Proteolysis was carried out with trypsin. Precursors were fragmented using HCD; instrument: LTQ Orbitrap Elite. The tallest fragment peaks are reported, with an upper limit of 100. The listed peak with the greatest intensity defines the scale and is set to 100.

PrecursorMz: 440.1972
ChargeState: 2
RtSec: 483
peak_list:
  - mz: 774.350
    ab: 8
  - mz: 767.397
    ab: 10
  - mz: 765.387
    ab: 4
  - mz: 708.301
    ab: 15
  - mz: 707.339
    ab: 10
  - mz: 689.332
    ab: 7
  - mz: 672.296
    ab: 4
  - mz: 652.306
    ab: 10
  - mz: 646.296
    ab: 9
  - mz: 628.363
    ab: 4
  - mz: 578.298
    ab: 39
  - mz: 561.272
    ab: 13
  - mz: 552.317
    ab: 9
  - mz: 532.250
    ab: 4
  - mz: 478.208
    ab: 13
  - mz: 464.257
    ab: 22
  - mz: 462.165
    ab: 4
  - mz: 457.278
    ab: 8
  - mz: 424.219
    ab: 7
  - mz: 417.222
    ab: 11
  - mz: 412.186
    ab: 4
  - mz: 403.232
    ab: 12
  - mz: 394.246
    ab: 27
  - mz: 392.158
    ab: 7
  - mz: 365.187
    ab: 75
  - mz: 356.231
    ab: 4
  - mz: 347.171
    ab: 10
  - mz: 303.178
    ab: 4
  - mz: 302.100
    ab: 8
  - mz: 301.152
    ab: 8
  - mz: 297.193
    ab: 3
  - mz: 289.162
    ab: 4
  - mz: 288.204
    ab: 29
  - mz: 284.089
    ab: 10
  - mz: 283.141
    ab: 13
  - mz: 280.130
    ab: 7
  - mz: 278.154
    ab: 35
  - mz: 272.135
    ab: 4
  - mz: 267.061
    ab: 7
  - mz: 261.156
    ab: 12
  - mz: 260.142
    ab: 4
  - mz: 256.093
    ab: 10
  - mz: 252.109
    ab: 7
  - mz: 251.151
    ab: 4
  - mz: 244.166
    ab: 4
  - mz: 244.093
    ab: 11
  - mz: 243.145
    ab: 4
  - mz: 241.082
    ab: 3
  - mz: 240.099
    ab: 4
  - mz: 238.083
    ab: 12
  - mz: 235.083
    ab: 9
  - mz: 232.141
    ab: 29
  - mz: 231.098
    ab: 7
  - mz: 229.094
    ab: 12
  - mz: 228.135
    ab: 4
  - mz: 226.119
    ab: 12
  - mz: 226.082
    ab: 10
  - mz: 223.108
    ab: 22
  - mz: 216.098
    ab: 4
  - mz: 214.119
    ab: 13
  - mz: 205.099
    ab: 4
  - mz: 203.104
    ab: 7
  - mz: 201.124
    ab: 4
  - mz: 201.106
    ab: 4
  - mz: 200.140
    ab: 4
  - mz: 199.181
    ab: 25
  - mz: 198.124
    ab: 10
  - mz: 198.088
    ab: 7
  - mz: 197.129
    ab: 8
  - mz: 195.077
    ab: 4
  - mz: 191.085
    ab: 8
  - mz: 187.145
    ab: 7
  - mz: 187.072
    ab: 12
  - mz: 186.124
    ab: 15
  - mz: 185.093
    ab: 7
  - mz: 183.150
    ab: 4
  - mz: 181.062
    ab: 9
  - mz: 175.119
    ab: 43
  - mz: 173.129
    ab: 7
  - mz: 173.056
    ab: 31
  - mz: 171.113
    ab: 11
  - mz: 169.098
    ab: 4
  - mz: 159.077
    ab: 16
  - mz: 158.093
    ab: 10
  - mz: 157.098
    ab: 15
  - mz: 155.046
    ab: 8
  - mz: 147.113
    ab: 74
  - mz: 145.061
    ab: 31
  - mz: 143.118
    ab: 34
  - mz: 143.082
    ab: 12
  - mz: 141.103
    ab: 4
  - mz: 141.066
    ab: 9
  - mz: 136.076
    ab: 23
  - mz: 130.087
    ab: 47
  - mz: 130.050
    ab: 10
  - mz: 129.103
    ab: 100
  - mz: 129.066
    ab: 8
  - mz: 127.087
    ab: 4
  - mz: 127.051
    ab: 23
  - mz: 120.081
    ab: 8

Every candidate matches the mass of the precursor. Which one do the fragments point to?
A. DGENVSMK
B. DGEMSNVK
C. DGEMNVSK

A. Matched b and y ion counts: 8 for A, 5 for B and 5 for C.

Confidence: almost certain, 99%
Fragment matches: [(129.103, "y1-H2O"), (365.187, "y3"), (147.113, "y1"), (130.087, "y1-NH3"), (578.298, "y5"), (278.154, "y2"), (145.061, "a2"), (173.056, "b2"), (464.257, "y4"), (561.272, "y5-NH3"), (283.141, "int(NVS-H2O)"), (707.339, "y6"), (284.089, "b3-H2O"), (155.046, "b2-H2O"), (302.100, "b3"), (301.152, "int(NVS)"), (689.332, "y6-H2O"), (260.142, "y2-H2O")]